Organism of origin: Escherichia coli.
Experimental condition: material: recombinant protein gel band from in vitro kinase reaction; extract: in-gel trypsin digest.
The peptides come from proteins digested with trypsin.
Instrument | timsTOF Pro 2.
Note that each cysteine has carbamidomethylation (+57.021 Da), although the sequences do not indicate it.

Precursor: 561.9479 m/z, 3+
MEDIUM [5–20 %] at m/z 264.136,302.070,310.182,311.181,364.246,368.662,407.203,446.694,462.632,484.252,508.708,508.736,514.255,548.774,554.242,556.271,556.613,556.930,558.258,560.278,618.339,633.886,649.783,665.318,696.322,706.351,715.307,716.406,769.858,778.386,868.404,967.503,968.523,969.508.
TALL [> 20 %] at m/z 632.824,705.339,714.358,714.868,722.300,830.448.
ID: GAQYPAEHNVGHLYK (prob. 0.99)
Molecular formula: C76H110N22O22
Calculated mass: 1682.8165 Da
Mass error: +3.2 ppm
Matched intensity: 42%
Bond coverage: 8 of 14
From protein: Quinone-dependent D-lactate dehydrogenase (dld, P06149)
Position in protein: 522-536
Organism: Escherichia coli
Stretches of unproven order: G1-A2, P5-A6, V10-L13, Y14-K15
Fragment matches:
632.824,y11^2+
714.358,y12^2+
830.448,y7
705.339,y12-H2O^2+
967.503,y8
310.182,y2
554.242,b11-NH3^2+
769.858,y13-NH3^2+
778.386,y13^2+
716.406,y6
548.774,y9^2+
556.271,precursor-NH3^3+
484.252,y8^2+